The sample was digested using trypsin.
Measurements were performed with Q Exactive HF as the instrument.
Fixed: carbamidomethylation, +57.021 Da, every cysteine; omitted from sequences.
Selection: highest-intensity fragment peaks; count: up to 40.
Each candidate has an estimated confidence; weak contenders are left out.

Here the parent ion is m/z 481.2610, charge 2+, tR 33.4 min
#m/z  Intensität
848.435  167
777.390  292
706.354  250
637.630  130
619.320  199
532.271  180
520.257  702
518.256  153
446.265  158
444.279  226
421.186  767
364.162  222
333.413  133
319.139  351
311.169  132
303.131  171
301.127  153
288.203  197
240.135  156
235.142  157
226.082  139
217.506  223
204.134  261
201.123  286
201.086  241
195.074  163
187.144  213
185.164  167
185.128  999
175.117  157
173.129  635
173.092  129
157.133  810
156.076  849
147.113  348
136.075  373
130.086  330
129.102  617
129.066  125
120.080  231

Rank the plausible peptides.
LAASVVGCGK - very strong, 99%

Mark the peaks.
{"129.102": "y1-H2O", "130.086": "y1-NH3", "147.113": "y1", "157.133": "a2", "185.128": "b2", "204.134": "y2", "364.162": "y3", "421.186": "y4", "520.257": "y5", "619.320": "y6", "706.354": "y7", "777.390": "y8", "848.435": "y9"}

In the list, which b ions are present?
b2.